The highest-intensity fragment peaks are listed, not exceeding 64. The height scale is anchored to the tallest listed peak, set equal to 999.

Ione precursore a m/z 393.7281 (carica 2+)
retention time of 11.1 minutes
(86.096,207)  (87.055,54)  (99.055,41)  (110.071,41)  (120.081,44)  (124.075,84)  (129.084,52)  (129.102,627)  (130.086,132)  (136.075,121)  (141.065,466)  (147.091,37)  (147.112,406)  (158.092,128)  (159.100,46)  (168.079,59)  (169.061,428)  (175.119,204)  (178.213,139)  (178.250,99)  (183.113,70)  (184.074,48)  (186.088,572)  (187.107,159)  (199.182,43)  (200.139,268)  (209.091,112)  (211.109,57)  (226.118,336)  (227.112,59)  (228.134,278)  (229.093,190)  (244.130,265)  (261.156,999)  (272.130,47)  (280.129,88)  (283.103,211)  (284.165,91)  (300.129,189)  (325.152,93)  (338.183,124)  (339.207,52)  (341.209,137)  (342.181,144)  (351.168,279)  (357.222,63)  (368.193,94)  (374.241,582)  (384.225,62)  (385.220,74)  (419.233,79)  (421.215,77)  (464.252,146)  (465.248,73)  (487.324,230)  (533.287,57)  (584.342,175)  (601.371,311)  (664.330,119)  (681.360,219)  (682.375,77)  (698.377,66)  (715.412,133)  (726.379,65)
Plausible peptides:
#1 ANNLLNK (confident)
Formula: C33H59N11O11; Calculated monoisotopic mass: 785.4396 Da; Precursor mass error: +2.7 ppm; Intensity explained: 60%; Cleavages seen: 6 of 6; Order not fixed by the main ion series: none
Peak assignments: 261.156 = y2, 129.102 = y1-H2O, 374.241 = y3, 186.088 = b2, 169.061 = b2-NH3, 147.112 = y1, 601.371 = y5, 228.134 = int NL, 200.139 = int NL-CO, 244.130 = y2-NH3, 487.324 = y4, 283.103 = b3-NH3, 86.096 = L/I immonium, 229.093 = int NN, 300.129 = b3, 584.342 = y5-NH3, 342.181 = int NNL, 715.412 = y6, 130.086 = y1-NH3, 158.092 = a2, 168.079 = b2-H2O, 87.055 = N immonium

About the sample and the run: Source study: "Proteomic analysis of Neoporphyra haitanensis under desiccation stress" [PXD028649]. The sample is from Pyropia haitanensis. Recorded for this sample: material: thalli; treatment: desiccation to 5% relative water content. Proteolysis was carried out with trypsin. Run on Orbitrap Fusion Lumos, fragmented with HCD.